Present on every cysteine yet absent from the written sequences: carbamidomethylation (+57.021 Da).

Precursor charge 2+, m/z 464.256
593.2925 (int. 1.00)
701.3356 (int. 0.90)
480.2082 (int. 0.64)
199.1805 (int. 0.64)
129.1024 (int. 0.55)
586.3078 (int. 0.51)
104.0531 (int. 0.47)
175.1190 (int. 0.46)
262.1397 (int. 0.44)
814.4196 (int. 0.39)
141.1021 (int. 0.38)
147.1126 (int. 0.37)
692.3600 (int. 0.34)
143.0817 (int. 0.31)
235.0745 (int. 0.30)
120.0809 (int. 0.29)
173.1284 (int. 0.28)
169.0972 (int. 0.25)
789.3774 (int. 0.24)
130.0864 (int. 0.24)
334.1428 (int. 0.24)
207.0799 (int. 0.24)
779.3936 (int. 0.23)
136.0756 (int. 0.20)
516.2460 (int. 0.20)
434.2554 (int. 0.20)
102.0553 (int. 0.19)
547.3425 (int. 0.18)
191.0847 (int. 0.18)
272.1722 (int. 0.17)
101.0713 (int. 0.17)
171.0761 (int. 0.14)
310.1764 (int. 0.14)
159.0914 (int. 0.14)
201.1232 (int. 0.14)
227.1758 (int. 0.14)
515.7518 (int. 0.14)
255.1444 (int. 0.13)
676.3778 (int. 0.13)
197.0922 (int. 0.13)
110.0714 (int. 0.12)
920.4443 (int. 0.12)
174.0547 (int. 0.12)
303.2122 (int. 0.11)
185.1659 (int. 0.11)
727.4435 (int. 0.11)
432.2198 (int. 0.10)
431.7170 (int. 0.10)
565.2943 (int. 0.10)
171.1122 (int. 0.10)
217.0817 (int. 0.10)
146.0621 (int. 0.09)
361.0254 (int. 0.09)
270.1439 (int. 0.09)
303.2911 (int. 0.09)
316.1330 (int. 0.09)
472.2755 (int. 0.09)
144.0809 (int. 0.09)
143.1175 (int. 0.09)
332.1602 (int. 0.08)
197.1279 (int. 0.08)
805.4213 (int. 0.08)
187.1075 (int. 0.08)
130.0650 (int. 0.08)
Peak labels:
| m/z | ion |
|---|---|
| 101.0713 | Imm-Q |
| 159.0914 | Imm-W |
| 175.1190 | y1 |
| 199.1805 | a2 |
| 227.1758 | b2 |
| 255.1444 | y2-NH3 |
| 272.1722 | y2 |
| 586.3078 | y4 |
| 701.3356 | y5 |
| 814.4196 | y6 |
Putative peptide: ILDWQPR, 99%
Mods: none
Formula: C43H66N12O11
Calculated monoisotopic mass: 926.4974 Da
Explained intensity: 25%
Backbone bonds with an ion: 5 of 6
From protein: TP53-binding protein 1 (TP53BP1, Q12888)
Position in protein: 1859-1865
Organism: Homo sapiens
Precursor neutral mass: 926.497 Da
Residues the ladder does not order: W4-Q5
Probable co-eluting peptide: KLTELSMQDEELMKR (4+), giving y2 303.2122, y3 434.2554, b4 472.2755, y4 547.3425, y5 676.3778, y6 805.4213, y7 920.4443

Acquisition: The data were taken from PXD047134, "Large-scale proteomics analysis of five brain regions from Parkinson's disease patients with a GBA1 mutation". Species: Homo sapiens. Sample details: material: brain tissue; clinical group: idiopathic Parkinson's disease. Digest: trypsin. Mass spectrometer: Q Exactive HF. Fragmentation method: HCD.